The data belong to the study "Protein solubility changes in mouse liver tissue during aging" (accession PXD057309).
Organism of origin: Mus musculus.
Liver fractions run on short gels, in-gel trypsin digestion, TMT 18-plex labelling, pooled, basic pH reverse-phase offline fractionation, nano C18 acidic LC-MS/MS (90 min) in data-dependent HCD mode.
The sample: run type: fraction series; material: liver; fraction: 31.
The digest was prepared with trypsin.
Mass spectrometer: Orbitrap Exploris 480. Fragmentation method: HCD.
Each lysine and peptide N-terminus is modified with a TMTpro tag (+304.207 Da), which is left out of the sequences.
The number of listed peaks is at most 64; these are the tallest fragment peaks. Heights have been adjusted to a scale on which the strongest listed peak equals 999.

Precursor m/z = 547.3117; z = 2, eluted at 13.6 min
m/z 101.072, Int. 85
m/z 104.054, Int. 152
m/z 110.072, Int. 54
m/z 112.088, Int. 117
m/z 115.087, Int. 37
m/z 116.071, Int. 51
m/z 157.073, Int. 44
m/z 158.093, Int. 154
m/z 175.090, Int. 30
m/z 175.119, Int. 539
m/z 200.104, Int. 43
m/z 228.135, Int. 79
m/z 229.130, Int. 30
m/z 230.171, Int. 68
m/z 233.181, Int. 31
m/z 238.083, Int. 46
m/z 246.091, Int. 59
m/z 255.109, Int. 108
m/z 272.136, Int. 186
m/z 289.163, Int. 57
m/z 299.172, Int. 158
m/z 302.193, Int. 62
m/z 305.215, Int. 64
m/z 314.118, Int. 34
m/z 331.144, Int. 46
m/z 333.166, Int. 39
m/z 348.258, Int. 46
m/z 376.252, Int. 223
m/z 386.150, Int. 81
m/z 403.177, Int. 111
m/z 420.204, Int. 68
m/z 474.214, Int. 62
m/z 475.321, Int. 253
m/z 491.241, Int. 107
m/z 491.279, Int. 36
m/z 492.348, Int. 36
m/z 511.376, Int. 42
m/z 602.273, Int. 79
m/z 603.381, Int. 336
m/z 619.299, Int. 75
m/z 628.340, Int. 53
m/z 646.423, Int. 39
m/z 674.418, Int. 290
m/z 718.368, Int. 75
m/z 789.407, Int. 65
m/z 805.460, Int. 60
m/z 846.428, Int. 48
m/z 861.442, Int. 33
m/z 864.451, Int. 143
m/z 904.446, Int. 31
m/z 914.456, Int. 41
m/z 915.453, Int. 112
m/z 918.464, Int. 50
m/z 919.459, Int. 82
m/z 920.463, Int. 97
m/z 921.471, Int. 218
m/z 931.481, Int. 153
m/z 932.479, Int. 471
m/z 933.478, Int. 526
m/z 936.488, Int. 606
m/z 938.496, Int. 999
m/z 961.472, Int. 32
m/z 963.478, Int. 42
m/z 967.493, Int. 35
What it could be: {"AVQAMNR": "almost certain"}
Chemical formula: C39[13C]7H81N13[15N]2O13S
Monoisotopic mass: 1092.6035 Da
Share of listed intensity explained: 41%
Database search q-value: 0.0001
Protein's organism: Mus musculus
Neutral mass: 1092.609 Da
Order taken from the database: none
Matched peaks: 175.12 -> y_1, 603.38 -> b_3, 674.42 -> b_4, 475.32 -> b_2, 376.25 -> b_1, 272.14 -> y_2-NH3, 299.17 -> internal VQA, 158.09 -> y_1-NH3, 104.05 -> Imm-M, 112.09 -> Imm-R-NH3, 403.18 -> y_3-NH3, 491.24 -> y_4, 101.07 -> Imm-Q, 602.27 -> y_5-NH3, 619.30 -> y_5, 718.37 -> y_6, 420.20 -> y_3, 305.22 -> cleaved tag, 474.21 -> y_4-NH3, 805.46 -> b_5, 289.16 -> y_2, 348.26 -> a_1, 331.14 -> internal QAM, 646.42 -> a_4